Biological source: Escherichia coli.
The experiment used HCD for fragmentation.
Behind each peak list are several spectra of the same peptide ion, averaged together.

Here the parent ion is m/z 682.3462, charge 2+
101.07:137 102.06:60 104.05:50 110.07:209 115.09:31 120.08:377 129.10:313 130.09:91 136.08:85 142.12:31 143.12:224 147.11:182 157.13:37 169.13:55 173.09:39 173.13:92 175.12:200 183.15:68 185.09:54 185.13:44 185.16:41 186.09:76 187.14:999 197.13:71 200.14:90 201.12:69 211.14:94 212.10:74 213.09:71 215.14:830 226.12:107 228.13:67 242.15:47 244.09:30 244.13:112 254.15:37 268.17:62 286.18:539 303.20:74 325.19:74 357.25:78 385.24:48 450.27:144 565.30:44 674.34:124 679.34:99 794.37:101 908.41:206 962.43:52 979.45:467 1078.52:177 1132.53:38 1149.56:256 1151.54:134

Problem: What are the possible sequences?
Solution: {"TLAVANDNDFGVK": "confident"}

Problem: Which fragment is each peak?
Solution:
120.08  immonium F
129.10  y1-H2O+
130.09  y1-NH3+
147.11  y1+
157.13  LA-CO internal
185.13  LA internal
186.09  AN internal
187.14  a2+
197.13  b2-H2O+
215.14  b2+
242.15  AVA internal
268.17  b3-H2O+
286.18  b3+
303.20  y3+
357.25  a4+
385.24  b4+
450.27  y4+
565.30  y5+
679.34  y6+
794.37  y7+
908.41  y8+
962.43  y9-NH3+
979.45  y9+
1078.52  y10+
1132.53  y11-NH3+
1149.56  y11+

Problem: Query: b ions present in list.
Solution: b2, b3 and b4.

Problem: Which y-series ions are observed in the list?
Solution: y1, y3, y4, y5, y6, y7, y8, y9, y10 and y11.

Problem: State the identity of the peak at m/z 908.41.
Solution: m/z 908.41 is labelled y8+, which refers to the last 8 residues (NDNDFGVK), charge 1+.